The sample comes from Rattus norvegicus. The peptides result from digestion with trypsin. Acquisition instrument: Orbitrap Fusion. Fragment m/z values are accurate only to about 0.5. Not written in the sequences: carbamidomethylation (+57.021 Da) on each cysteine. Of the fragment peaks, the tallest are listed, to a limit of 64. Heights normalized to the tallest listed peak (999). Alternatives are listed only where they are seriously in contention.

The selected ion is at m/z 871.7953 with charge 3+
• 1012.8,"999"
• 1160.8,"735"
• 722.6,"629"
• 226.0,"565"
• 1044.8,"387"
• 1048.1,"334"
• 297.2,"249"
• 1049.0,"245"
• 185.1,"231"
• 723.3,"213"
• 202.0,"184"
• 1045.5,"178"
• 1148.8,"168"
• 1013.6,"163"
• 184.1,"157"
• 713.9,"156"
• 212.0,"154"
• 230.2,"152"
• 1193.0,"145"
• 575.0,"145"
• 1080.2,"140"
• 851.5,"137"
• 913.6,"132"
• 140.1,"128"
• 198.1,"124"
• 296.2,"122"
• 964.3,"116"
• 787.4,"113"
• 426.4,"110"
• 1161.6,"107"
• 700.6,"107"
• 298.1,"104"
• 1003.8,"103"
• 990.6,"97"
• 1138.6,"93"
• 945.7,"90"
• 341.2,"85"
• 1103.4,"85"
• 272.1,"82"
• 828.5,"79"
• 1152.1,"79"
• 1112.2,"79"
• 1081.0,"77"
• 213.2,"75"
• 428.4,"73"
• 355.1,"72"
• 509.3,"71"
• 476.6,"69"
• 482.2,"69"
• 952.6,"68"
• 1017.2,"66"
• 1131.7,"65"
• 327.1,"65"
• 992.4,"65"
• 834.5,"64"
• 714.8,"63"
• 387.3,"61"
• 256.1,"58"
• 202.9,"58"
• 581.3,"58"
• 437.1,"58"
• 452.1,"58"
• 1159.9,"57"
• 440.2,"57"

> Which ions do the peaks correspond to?
y2 +PR at 272.1 | y3 +R at 428.4 | y7 at 851.5 | y7++ at 426.4 | y8 +T at 952.6 | y10 +PV at 1148.8 | y10++ at 575.0 | y13++ +PPT at 722.6 | y13+++ at 482.2 | y14++ +E at 787.4 | y17++ +GLM[Oxidation] at 945.7 | y19++ +PT at 1044.8 | y20++ +A at 1080.2 | y22++ +PQ at 1193.0 | b2 +QT at 230.2 | b3 +P at 327.1 | y7-NH3 at 834.5 | y10-NH3 at 1131.7 | b5-NH3 at 509.3 | a2 at 202.0

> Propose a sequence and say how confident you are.
QTPQAPTGLM[Oxidation]EPPTPVTPVVQRPR (0.99)

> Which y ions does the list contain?
y2, y3, y7, y8, y10, y13, y14, y17, y19, y20 and y22.